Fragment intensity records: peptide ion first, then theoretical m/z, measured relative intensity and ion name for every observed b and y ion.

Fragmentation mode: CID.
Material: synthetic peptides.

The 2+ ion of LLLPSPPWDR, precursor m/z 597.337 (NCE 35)
175.119 1 y1
227.175 22 b2
290.146 1 y2
335.669 6 y5++
340.259 21 b3
379.185 1 y6++
427.711 46 y7++
437.312 1 b4
476.225 1 y3
484.253 55 y8++
524.344 2 b5
540.795 1 y9++
573.278 1 y4
621.397 1 b6
670.331 8 y5
718.450 1 b7
757.363 2 y6
854.416 100 y7
904.529 1 b8
967.500 8 y8
1019.556 1 b9
1080.584 1 y9

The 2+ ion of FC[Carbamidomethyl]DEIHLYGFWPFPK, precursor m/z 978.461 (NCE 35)
308.106 3 b2
391.234 8 y3
423.133 7 b3
458.205 1 b7++
488.287 38 y4
521.263 1 y8++
552.176 12 b4
568.247 1 b9++
577.805 2 y9++
646.335 9 y10++
665.260 12 b5
674.366 38 y5
702.877 3 y11++
734.821 3 b11++
767.398 6 y12++
802.319 40 b6
821.434 12 y6
824.912 19 y13++
856.882 2 b13++
878.456 76 y7
904.927 17 y14++
905.408 17 b14++
915.403 71 b7
1041.519 85 y8
1078.466 54 b8
1135.488 12 b9
1154.603 52 y9
1282.556 49 b10
1291.662 100 y10
1404.746 16 y11
1468.635 59 b11
1533.789 4 y12
1565.688 5 b12
1648.816 7 y13
1712.757 34 b13
1809.809 1 b14

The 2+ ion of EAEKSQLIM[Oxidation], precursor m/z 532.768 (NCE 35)
166.053 100 y1
201.087 3 b2
273.132 1 b5++
279.137 77 y2
330.130 5 b3
337.161 1 b6++
392.221 43 y3
393.703 7 b7++
432.728 4 y7++
450.245 6 b8++
458.225 4 b4
468.247 2 y8++
520.280 9 y4
545.257 3 b5
607.312 24 y5
673.315 9 b6
735.407 19 y6
786.399 22 b7
864.450 28 y7
899.483 81 b8
935.487 1 y8

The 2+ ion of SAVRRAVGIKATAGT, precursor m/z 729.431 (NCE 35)
258.145 1 b3
331.198 1 y7++
349.172 1 y4
409.243 1 y9++
414.246 7 b4
420.209 3 y5
455.783 2 b9++
519.830 32 b10++
548.304 9 y6
555.349 10 b11++
570.347 14 b5
605.873 7 b12++
641.384 29 b6
641.391 29 b13++
650.396 10 y13++
661.388 18 y7
669.902 100 b14++
685.915 8 y14++
718.409 6 y8
740.453 2 b7
797.474 1 b8
817.478 5 y9
888.515 7 y10
910.558 14 b9
1038.653 5 b10
1044.616 7 y11
1200.717 1 y12
1281.775 1 b13

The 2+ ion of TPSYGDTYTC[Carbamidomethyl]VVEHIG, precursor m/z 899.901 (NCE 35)
286.140 2 b3
326.182 8 y3
449.203 3 b4
455.225 7 y4
506.225 1 b5
539.255 5 y9++
554.293 7 y5
621.251 7 b6
647.293 3 y11++
653.362 12 y6
722.299 9 b7
757.335 11 y13++
800.851 21 y14++
805.843 60 b14++
813.392 35 y7
849.377 27 y15++
862.385 100 b15++
885.362 24 b8
914.440 11 y8
986.410 5 b9
1077.503 12 y9
1146.441 6 b10
1178.551 12 y10
1245.509 4 b11
1293.578 8 y11
1344.578 3 b12
1350.599 15 y12
1473.620 5 b13
1513.663 4 y13
1600.695 6 y14
1610.679 1 b14

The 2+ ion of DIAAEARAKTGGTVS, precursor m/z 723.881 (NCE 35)
205.118 1 y2
229.118 24 b2
300.155 32 b3
306.166 1 y3
325.179 1 y7++
363.187 2 y4
364.190 1 b7++
371.193 20 b4
420.209 4 y5
438.749 2 y9++
463.756 3 b9++
474.267 16 y10++
500.235 14 b5
514.280 7 b10++
521.257 19 y6
538.788 6 y11++
571.272 12 b6
571.302 12 b12++
574.307 18 y12++
609.826 65 y13++
621.826 6 b13++
649.352 19 y7
666.367 70 y14++
671.360 42 b14++
727.373 14 b7
798.410 33 b8
876.490 17 y9
926.505 100 b9
947.527 44 y10
1027.553 27 b10
1076.569 20 y11
1084.575 9 b11
1141.596 9 b12
1147.607 18 y12
1218.644 15 y13
1242.644 2 b13
1331.728 1 y14
1341.712 1 b14

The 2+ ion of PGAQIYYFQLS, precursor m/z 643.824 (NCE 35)
219.134 15 y2
226.119 3 b3
347.193 17 y3
354.177 8 b4
467.261 56 b5
494.261 74 y4
630.325 100 b6
657.324 59 y5
793.388 93 b7
820.388 55 y6
933.472 8 y7
940.456 38 b8
1061.530 1 y8
1068.515 84 b9
1132.567 3 y9
1189.589 3 y10

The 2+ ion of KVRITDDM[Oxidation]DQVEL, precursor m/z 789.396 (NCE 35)
228.171 1 b2
261.145 1 y2
357.219 2 b6++
360.213 1 y3
384.272 4 b3
488.250 5 b8++
488.271 5 y4
497.356 3 b4
545.763 8 b9++
598.404 4 b5
603.298 4 y5
609.793 13 b10++
659.327 70 b11++
713.430 20 b6
723.848 100 b12++
725.348 7 y12++
750.334 8 y6